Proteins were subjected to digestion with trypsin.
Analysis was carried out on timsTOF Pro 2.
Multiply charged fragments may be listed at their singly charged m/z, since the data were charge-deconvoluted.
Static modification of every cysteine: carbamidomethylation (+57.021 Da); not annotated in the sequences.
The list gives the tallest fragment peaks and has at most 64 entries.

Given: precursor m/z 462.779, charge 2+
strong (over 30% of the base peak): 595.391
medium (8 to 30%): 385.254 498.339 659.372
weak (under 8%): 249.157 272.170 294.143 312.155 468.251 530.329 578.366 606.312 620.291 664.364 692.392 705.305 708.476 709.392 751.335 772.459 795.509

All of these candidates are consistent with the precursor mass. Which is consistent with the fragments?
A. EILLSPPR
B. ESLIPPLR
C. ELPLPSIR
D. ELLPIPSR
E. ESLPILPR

Best fit: E
The matched b and y ions number 2 for A, 4 for B, 1 for C, 1 for D and 6 for E.

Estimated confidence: near certain
Annotated peaks: y2 at 272.170 | y3 at 385.254 | y4 at 498.339 | y5 at 595.391 | y6 at 708.476 | y7 at 795.509 | y5-NH3 at 578.366 | b3-H2O at 312.155